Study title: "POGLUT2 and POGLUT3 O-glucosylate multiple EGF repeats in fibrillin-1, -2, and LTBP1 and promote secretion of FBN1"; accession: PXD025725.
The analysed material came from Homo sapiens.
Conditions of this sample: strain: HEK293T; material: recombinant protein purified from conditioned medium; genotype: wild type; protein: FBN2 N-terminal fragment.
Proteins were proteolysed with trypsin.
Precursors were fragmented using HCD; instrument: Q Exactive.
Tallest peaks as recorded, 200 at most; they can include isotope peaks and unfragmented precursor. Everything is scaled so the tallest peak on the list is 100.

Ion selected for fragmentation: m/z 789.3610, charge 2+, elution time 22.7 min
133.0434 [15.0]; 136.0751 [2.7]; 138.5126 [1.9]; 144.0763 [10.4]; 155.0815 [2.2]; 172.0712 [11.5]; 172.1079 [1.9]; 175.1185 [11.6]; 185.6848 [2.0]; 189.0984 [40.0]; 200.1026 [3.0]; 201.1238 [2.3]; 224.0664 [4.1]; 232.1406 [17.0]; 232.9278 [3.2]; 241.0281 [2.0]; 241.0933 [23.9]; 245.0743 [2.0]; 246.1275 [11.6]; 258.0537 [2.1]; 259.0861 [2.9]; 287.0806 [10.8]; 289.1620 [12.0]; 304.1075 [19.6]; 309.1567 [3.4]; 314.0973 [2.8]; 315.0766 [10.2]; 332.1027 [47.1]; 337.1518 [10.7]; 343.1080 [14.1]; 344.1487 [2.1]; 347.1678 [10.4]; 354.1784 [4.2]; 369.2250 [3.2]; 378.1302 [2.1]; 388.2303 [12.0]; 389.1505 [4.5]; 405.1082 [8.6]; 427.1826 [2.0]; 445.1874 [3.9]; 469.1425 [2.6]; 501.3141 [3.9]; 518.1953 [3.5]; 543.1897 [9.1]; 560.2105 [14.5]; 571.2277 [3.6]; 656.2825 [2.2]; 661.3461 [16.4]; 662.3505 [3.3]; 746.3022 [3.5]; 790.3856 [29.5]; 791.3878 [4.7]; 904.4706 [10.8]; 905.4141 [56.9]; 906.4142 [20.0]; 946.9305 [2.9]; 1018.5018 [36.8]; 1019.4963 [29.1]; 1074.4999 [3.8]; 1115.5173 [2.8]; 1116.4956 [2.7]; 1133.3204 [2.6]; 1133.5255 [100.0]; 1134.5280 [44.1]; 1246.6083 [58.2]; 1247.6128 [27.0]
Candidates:
- (+57.02)-NC(+57.02)IDIDEC(+57.02)LVNR, 65%
Identified fragments: {"133.0434": "immonium C(cam)", "144.0763": "a1", "172.0712": "b1", "175.1185": "y1", "289.1620": "y2", "304.1075": "a2", "315.0766": "b2-17", "332.1027": "b2", "388.2303": "y3", "389.1505": "int(C(+57.02)ID)", "405.1082": "int(DEC(+57.02))", "445.1874": "b3", "501.3141": "y4", "518.1953": "int(IDEC(+57.02))", "543.1897": "b4-17", "560.2105": "b4", "661.3461": "y5", "662.3505": "y5 13C", "905.4141": "y7", "906.4142": "y7 13C", "1018.5018": "y8", "1019.4963": "y8 13C", "1115.5173": "y9-18", "1116.4956": "y9-17", "1133.5255": "y9", "1134.5280": "y9 13C", "1246.6083": "y10", "1247.6128": "y10 13C"}